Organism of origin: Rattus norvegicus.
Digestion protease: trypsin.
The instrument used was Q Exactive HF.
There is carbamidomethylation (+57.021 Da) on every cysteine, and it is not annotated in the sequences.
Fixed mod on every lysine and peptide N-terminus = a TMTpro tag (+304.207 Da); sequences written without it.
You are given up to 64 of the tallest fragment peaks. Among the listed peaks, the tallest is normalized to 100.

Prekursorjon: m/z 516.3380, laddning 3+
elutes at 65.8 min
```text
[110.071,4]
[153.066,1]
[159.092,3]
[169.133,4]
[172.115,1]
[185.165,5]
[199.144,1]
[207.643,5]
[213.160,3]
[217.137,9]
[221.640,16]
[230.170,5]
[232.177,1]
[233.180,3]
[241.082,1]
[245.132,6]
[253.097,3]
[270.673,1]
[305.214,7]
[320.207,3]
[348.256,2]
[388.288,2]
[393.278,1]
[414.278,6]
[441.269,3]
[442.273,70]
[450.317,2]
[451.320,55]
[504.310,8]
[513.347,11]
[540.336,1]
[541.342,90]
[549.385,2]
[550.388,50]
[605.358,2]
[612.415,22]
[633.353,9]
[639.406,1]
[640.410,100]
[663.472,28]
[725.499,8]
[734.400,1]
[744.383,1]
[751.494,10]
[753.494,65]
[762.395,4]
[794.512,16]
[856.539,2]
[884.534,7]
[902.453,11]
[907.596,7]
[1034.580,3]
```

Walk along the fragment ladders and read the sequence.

Precursor: m/z 516.3380; charge: 3+; neutral mass: 1545.992 Da.

The y-ion series, read from the C-terminus, with a start of 19.018 (water plus a proton):
y1 451.320: +432.302 = K(+304.21)
y2 550.388: +99.068 = V
y3 663.472: +113.084 = L/I
y4 794.512: +131.040 = M
y5 907.596: +113.084 = L/I
Last y ion to whole peptide (MH+): 639.40 = residues not identified by this step

b series, read from the N-terminus, starting from a proton (1.007):
b1 442.273: +441.266 = H with the terminal +304.21
b2 541.342: +99.069 = V
b3 640.410: +99.068 = V
b4 753.494: +113.084 = L/I
b5 884.534: +131.040 = M
What remains between the final b ion and the whole peptide (MH+, less water)? 644.45 = residues not identified by this step

The matched peptide is HVVLMLVK, calculated mass 1545.993 Da. Caveat: nothing in these steps tells L from I.

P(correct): 0.99
Labelled peaks: {"y1": 451.320, "y2": 550.388, "y3": 663.472, "y4": 794.512, "y5": 907.596, "b1": 442.273, "b1 2+": 221.640, "b2": 541.342, "b3": 640.410, "b4": 753.494, "b5": 884.534, "a1": 414.278, "a2": 513.347, "a3": 612.415, "a4": 725.499, "a5": 856.539, "int VL-CO": 185.165, "int VV": 199.144, "int VL": 213.160, "int LM-CO": 217.137, "int LM": 245.132, "Imm-H": 110.071, "whole tag": 305.214}